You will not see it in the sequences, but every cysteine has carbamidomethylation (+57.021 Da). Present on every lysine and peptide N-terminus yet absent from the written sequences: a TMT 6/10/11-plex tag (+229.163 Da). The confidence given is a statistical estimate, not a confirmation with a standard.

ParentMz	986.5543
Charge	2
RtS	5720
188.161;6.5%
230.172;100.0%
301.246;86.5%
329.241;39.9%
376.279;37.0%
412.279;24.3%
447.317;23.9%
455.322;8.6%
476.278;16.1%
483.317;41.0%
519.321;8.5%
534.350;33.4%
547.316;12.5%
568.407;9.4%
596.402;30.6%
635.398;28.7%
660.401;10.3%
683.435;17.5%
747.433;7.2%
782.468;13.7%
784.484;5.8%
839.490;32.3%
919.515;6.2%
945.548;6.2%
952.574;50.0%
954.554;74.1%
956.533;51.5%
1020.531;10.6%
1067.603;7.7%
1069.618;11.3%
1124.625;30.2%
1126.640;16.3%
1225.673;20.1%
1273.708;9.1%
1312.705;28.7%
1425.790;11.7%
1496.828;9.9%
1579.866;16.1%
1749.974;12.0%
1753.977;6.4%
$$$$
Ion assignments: {"376.279": "y1", "447.317": "y2", "534.350": "y3", "635.398": "y4", "782.468": "y5", "839.490": "y6", "952.574": "y7", "1067.603": "y8", "1124.625": "y9", "1225.673": "y10", "1312.705": "y11", "1425.790": "y12", "1496.828": "y13", "329.241": "b1", "476.278": "b2", "547.316": "b3", "660.401": "b4", "747.433": "b5", "1020.531": "b8", "1579.866": "y14-CH4SO", "412.279": "b2-CH4SO", "483.317": "b3-CH4SO", "596.402": "b4-CH4SO", "683.435": "b5-CH4SO", "784.484": "b6-CH4SO", "956.533": "b8-CH4SO", "1069.618": "b9-CH4SO", "1126.640": "b10-CH4SO", "1273.708": "b11-CH4SO", "301.246": "a1", "519.321": "a3", "954.554": "prec-CH4SO²⁺", "230.172": "cleaved tag"}
Peptide: VM[Oxidation]ALSTGDLGFTSAK
Conf.: confident, 99%
Molecular formula: C81[13C]8H148N18[15N]2O27S; Calculated mass: 1971.0753 Da; Precursor error: +9.5 ppm; Bonds covered: 14 of 14; From protein: Serine--tRNA ligase (serS, B8FXX3); Protein positions: 317-331; Measured neutral mass: 1971.094 Da; Order taken from the database: none

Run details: The specimen is from Desulfitobacterium hafniense DCB-2. Experimental condition: strain: DCB-2; material: cells; extract: OFF-Gel peptide fraction; fraction: 06. For digestion, trypsin was used. MS2 spectra: HCD, acquired on Orbitrap Fusion Lumos.